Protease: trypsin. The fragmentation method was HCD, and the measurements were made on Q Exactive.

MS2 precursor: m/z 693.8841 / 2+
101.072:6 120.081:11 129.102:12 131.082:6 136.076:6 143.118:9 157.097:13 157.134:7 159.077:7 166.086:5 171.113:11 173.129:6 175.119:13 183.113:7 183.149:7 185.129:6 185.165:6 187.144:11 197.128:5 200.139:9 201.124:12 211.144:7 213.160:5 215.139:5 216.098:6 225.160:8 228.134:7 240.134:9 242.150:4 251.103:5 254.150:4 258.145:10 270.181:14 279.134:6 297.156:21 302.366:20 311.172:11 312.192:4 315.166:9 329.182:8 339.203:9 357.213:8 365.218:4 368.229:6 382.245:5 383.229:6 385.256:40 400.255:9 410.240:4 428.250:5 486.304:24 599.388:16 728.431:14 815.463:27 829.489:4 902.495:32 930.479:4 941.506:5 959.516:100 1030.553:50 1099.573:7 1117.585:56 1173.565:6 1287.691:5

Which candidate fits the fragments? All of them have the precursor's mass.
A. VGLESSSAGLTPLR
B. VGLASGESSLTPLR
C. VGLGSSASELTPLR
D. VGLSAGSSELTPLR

Best fit: D
b and y ion matches: 9 for A, 12 for B, 11 for C and 16 for D.

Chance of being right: 0.99
Peaks accounted for:
| m/z | ion |
|---|---|
| 959.516 | y9+ |
| 1117.585 | y11+ |
| 1030.553 | y10+ |
| 385.256 | y3+ |
| 902.495 | y8+ |
| 815.463 | y7+ |
| 486.304 | y4+ |
| 599.388 | y5+ |
| 728.431 | y6+ |
| 270.181 | b3+ |
| 175.119 | y1+ |
| 157.097 | b2+ |
| 129.102 | a2+ |
| 201.124 | int. LS |
| 187.144 | int. LT-CO |
| 171.113 | int. GL |
| 258.145 | int. GLS |
| 339.203 | b4-H2O+ |
| 240.134 | int. GLS-H2O |
| 143.118 | int. GL-CO |
| 400.255 | a5+ |
| 357.213 | b4+ |
| 329.182 | int. GLSA |
| 1099.573 | b12+ |
| 211.144 | int. PL |
| 183.113 | int. LS-H2O |
| 159.077 | int. SA |
| 183.149 | int. PL-CO |
| 216.098 | int. SAG |
| 368.229 | y3-NH3+ |
| 173.129 | int. LS-CO |
| 131.082 | int. SA-CO |
| 941.506 | y9-H2O+ |
| 1287.691 | y13+ |
| 197.128 | int. LT-H2O |
| 215.139 | int. LT |
| 428.250 | b5+ |
| 410.240 | b5-H2O+ |
| 312.192 | int. LTP |